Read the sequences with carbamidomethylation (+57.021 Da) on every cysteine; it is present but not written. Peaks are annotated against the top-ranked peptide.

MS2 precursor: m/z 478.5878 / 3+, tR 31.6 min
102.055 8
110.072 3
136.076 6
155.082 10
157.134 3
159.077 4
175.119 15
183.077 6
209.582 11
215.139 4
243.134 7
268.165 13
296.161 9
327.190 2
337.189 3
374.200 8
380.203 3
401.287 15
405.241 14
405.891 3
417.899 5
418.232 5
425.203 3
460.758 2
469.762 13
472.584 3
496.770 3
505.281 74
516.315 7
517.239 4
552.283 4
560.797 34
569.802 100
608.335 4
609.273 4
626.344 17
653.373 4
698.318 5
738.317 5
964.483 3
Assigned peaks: 175.119 (y1 +R), 401.287 (y3 +LI), 516.315 (y4 +D), 653.373 (y5 +H), 327.190 (y5++), 405.241 (y6++ +R), 469.762 (y7++ +E), 505.281 (y8++ +A), 569.802 (y9++ +E), 380.203 (y9+++), 626.344 (y10++ +I), 417.899 (y10+++), 183.077 (b2 +(-17.03)-QA), 296.161 (b3 +I), 425.203 (b4 +E), 517.239 (b9++), 460.758 (y7-H2O++), 496.770 (y8-NH3++), 560.797 (y9-H2O++), 155.082 (a2), 268.165 (a3), 472.584 (p-H2O+++), 215.139 (internal-IE-CO), 243.134 (internal-IE), 102.055 (imm. E), 110.072 (imm. H), 418.232 (y10+++ isotope)
Sequences that fit:
#1 (-17.03)-QAIEAERHDLIR 99%
Precursor error: -0.5 ppm; Matched intensity: 86%; Residues the ladder does not order: Q1-A2

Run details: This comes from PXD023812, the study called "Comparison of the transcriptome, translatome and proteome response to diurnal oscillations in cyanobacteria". This one is from Synechocystis sp. PCC 6803 substr. GT-I. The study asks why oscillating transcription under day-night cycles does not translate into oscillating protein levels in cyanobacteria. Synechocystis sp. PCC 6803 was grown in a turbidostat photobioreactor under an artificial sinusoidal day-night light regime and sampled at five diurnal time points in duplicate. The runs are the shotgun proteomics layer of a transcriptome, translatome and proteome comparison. Conditions of this sample: strain: PCC 6803 substrain GT-I; material: cells; medium: BG-11; setting: turbidostat photobioreactor, artificial day-night light regime, 7% CO2. Enzyme: trypsin. The spectra come from Q Exactive HF, and fragmentation was by HCD.